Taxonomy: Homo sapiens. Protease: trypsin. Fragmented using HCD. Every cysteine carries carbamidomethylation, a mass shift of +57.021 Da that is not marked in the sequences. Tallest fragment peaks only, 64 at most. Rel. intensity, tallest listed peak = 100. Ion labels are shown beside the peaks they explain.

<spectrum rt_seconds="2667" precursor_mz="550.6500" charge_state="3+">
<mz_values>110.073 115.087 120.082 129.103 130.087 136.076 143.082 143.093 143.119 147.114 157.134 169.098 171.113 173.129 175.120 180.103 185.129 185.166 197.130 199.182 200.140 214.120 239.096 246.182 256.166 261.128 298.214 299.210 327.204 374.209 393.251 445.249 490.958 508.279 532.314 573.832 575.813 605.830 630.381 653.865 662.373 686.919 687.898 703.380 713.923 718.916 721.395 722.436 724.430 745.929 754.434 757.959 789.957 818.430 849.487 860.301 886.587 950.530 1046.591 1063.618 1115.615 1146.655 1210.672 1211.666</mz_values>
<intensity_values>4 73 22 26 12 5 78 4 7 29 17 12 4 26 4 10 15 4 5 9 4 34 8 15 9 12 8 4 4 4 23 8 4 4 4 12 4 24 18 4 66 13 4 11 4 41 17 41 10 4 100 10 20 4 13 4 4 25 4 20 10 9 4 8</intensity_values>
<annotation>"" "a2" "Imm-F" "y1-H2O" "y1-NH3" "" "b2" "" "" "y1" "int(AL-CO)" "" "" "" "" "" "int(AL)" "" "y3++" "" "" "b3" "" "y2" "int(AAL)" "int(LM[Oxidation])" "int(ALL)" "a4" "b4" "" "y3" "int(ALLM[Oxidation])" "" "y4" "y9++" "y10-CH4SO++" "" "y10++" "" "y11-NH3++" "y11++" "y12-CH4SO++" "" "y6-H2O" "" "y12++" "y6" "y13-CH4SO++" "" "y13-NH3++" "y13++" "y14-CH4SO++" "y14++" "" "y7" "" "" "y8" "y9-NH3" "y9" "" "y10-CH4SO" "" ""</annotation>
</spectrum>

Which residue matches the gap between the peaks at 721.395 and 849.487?
The residue matching the gap of 128.092 is lysine (K), residue mass 128.095.

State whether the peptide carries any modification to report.
Yes, oxidation on M6.

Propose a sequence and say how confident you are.
* AAALLM[Oxidation]LTKNVDFVK - near certain